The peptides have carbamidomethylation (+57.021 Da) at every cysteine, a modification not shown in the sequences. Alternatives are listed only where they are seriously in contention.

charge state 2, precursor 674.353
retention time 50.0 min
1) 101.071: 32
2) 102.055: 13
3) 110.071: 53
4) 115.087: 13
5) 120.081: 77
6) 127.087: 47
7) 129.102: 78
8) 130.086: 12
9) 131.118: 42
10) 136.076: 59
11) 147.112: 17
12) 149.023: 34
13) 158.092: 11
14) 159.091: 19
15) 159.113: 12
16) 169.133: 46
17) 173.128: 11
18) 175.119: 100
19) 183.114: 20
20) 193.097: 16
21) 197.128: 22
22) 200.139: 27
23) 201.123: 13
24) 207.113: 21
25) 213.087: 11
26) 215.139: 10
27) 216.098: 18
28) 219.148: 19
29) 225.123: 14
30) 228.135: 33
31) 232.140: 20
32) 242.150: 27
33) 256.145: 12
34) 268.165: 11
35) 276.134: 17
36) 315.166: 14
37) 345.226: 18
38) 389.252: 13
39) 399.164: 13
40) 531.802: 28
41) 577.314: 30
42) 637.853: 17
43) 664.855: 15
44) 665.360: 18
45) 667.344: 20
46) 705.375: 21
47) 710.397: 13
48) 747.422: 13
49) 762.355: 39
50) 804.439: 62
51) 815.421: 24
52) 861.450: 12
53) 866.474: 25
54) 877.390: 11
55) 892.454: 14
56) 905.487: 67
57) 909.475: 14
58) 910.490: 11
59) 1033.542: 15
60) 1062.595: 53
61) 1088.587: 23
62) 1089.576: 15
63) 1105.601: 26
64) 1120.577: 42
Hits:
#1 INSQTGGITMLGR (confidence 99%)
Modifications: none
Formula: C55H98N18O19S
Calculated mass: 1346.6976 Da
Explained intensity: 31%
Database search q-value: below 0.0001
Species: Dreissena polymorpha
Observed mass: 1346.691 Da
Order not fixed by the main ion series: I1-N2, G7-I8, T9-M10
Ions assigned: [(175.119, "y1"), (232.140, "y2"), (345.226, "y3"), (577.314, "y5"), (747.422, "y7"), (804.439, "y8"), (905.487, "y9"), (1033.542, "y10"), (1120.577, "y11"), (228.135, "b2"), (315.166, "b3"), (158.092, "y1-17"), (200.139, "a2"), (665.360, "parent-18^2+"), (216.098, "int(TGG)"), (101.071, "imm. Q")]

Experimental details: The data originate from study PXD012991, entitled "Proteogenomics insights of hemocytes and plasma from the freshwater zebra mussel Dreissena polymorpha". Species: Dreissena polymorpha. Protein digestion was performed with trypsin. Spectra from Q Exactive.